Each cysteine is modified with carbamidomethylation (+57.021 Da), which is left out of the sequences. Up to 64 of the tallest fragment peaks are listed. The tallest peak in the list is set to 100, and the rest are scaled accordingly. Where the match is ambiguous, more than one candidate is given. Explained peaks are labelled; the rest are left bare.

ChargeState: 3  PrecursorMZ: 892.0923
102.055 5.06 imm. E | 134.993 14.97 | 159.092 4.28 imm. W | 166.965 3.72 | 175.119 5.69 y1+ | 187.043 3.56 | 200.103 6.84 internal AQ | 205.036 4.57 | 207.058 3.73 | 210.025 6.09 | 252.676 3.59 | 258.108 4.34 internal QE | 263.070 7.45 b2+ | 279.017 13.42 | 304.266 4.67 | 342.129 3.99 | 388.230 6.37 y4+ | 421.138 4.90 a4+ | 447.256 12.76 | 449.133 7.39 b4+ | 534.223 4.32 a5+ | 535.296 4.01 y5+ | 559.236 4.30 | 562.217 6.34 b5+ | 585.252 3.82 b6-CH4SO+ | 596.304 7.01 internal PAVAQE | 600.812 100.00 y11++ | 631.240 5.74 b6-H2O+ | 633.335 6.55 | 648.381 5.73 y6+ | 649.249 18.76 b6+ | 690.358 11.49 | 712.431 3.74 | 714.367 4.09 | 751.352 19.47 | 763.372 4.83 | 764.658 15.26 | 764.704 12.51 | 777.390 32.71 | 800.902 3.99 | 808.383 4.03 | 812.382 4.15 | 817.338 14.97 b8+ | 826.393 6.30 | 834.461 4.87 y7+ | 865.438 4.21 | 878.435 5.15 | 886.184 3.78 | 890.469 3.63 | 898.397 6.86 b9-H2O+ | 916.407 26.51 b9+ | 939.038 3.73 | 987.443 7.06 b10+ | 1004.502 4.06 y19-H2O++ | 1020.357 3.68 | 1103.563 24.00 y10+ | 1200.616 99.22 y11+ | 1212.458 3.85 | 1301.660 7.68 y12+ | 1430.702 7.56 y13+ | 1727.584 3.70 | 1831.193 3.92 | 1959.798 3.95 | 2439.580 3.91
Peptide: DM(+15.99)GELSPAVAQEETPPGDWLFGGVR
Confidence: confident
Modifications: oxidation on M2 | Elemental formula: C117H176N30O40S | Intensity explained: 62% | Cleavages seen: 16 of 24 | Protein: Zinc finger protein 746 (ZNF746, Q6NUN9) | Protein positions: 354-378 | Protein's organism: Homo sapiens | Measured neutral mass: 2673.255 Da | Order not fixed by the main ion series: D1-M2, G3-E4, P7-A8, Q11-E12, P16-D18, G22-V24

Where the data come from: The sample comes from Homo sapiens. Conditions of this sample: strain: U2OS; material: cells; extract: SUMO-modified peptides enriched; method: Q Exactive HF, fractionated; fraction: fraction 3. Digestion was done with trypsin. The spectra were recorded with HCD fragmentation.